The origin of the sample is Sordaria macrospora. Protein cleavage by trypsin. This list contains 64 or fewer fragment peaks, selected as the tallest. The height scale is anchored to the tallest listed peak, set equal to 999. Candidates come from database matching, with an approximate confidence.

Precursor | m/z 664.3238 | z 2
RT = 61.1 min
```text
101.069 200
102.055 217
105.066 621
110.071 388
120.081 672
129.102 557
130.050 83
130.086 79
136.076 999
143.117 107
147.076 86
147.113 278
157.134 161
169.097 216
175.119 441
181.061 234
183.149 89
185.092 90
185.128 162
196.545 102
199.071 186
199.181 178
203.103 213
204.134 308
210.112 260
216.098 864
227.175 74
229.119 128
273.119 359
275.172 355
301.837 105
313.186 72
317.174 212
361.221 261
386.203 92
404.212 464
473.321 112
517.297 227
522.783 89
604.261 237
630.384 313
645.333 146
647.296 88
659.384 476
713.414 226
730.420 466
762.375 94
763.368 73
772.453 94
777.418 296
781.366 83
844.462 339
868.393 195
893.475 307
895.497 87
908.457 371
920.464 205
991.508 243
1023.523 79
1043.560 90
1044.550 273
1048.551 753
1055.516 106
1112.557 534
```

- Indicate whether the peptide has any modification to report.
  Yes. Modification(s): oxidation on M6.

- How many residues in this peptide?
  12 amino acid residues.

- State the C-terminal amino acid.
  Lysine, written K.

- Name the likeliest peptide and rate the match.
  SQGFMM[Oxidation]LIEAGK (prob. 0.98)

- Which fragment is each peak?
  y1 (147.113); y2 (204.134); y3 (275.172); y4 (404.212); y5 (517.297); y6 (630.384); y7 (777.418); y8 (908.457); y9 (1055.516); y10 (1112.557); b2 (216.098); b3 (273.119); y1-H2O (129.102); y1-NH3 (130.086); y4-H2O (386.203); y7-CH4SO (713.414); y8-CH4SO (844.462); y10-CH4SO (1048.551); b2-NH3 (199.071); immonium Q (101.069); immonium E (102.055); immonium F (120.081)

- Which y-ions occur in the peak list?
  y1, y2, y3, y4, y5, y6, y7, y8, y9 and y10.

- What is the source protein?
  Protein BCP1 (SMACR_04793, A0A8S9A6D5), residues 242 to 253.

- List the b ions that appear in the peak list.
  b2 and b3.

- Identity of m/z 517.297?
  m/z 517.297, ion y5, the last 5 residues (IEAGK), charge 1+.